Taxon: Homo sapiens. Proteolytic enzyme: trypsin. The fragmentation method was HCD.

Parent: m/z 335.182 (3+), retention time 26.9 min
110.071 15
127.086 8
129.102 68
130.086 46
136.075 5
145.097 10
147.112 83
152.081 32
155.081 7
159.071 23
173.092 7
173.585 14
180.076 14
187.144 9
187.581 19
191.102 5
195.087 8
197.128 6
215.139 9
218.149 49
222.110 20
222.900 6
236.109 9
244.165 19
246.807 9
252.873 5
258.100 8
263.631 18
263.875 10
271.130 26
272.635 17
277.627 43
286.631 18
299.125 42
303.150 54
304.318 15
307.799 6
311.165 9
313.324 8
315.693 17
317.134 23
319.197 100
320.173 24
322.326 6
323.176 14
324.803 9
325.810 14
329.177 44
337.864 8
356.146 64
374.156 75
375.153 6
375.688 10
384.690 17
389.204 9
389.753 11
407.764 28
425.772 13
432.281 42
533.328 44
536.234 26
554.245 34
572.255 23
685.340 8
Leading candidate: (ac)-HHGPTITAK (high, 99%)
Modified residues: acetylation on the N-terminus
Bonds covered: 8 of 8
Source protein: Protein AMBP (AMBP, P02760)
Protein positions: 141-149
Assigned peaks: 110.071: imm. H; 127.086: int. GP-CO; 129.102: y(1)-H2O; 130.086: y(1)-NH3; 145.097: int. TA-CO; 147.112: y(1); 152.081: a(1); 155.081: int. GP; 159.071: b(2)++; 173.092: int. TA; 180.076: b(1); 187.144: int. TI-CO; 187.581: b(3)++; 195.087: int. HG; 197.128: int. TI-H2O; 215.139: int. TI; 218.149: y(2); 236.109: b(4)++; 277.627: b(5)-H2O++; 286.631: b(5)++; 299.125: b(2)-H2O; 315.693: y(6)++; 317.134: b(2); 319.197: y(3); 329.177: precursor-H2O+++; 356.146: b(3)-H2O; 374.156: b(3); 384.690: b(7)-H2O++; 432.281: y(4); 533.328: y(5); 554.245: b(5)-H2O; 572.255: b(5); 685.340: b(6)